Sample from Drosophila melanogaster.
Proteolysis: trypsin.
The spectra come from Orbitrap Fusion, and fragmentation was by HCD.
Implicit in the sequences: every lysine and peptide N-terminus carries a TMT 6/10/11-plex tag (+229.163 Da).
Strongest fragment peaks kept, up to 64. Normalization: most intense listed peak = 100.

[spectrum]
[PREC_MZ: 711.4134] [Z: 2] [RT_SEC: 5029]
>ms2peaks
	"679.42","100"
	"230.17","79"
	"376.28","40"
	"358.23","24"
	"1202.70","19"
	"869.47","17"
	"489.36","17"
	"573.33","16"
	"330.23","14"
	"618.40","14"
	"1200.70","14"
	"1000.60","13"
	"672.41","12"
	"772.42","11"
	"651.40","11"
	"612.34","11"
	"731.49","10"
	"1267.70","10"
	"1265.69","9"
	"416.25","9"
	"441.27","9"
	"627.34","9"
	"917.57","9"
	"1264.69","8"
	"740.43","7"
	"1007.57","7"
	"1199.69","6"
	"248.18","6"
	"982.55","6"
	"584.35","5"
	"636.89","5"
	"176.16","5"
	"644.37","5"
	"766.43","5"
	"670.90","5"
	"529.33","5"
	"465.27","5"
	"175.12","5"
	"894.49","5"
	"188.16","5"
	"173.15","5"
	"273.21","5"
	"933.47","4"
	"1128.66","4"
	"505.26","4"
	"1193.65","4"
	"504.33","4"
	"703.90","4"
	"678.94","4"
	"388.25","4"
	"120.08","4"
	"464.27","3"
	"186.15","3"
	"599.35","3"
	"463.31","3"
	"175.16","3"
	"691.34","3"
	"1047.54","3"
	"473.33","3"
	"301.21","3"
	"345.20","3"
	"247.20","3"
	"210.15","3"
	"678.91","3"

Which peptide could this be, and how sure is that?
QM[+15.9949]WLEIK
Reliability: 99%

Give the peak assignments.
679.42 → parent-64^2
230.17 → intact tag
376.28 → y1
358.23 → b1
869.47 → b5-64
489.36 → y2
330.23 → a1
618.40 → y3
1000.60 → y6-64
731.49 → y4
441.27 → b2-64
627.34 → b3-64
917.57 → y5
740.43 → b4-64
982.55 → b6-64
933.47 → b5
505.26 → b2
691.34 → b3

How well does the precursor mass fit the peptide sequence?
-2.2 ppm, based on a calculated m/z of 711.4150.

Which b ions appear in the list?
b1, b2, b3 and b5.

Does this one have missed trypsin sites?
Zero missed sites.